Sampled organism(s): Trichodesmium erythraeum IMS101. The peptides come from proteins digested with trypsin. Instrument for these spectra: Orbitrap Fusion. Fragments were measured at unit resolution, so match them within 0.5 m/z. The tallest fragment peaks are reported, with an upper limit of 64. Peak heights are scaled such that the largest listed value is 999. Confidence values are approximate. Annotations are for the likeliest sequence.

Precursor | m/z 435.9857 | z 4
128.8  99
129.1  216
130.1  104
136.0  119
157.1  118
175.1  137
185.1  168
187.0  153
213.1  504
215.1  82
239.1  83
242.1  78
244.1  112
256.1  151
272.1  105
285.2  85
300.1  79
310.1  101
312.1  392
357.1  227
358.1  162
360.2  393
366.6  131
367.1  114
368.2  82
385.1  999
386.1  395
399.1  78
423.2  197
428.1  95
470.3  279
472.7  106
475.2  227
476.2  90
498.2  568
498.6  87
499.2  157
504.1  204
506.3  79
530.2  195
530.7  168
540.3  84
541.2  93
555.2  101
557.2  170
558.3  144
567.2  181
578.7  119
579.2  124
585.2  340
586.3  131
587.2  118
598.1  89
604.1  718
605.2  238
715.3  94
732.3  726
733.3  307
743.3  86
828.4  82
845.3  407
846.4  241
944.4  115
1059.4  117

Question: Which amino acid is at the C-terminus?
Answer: R, arginine.

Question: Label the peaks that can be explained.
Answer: 175.1: y1 | 360.2: y3 | 475.2: y4 | 604.1: y5 | 732.3: y6 | 366.6: y6++ | 845.3: y7 | 944.4: y8 | 472.7: y8++ | 1059.4: y9 | 530.2: y9++ | 579.2: y10++ | 743.3: y13++ | 256.1: b2 | 128.8: b2++ | 385.1: b3 | 498.2: b4 | 585.2: b5 | 399.1: b7++ | 272.1: y2-NH3 | 715.3: y6-NH3 | 828.4: y7-NH3 | 239.1: b2-NH3 | 567.2: b5-H2O | 357.1: a3 | 470.3: a4 | 557.2: a5 | 423.2: y7++ or b11+++ | 476.2: y4 iso1 | 586.3: b5 iso1 | 605.2: y5 iso1 | 733.3: y6 iso1 | 846.4: y7 iso1

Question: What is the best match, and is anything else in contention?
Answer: RVEISPDVLKEDANR, firm

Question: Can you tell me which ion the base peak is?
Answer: m/z 385.1 is labelled b3, which refers to the first 3 residues (RVE), charge 1+.

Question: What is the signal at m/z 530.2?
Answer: m/z 530.2 is due to y9++, that is, the last 9 residues (DVLKEDANR), charge 2+.

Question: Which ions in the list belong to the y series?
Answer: y1, y3, y4, y5, y6, y7, y8, y9, y10 and y13.

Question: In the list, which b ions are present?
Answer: b2, b3, b4, b5 and b7.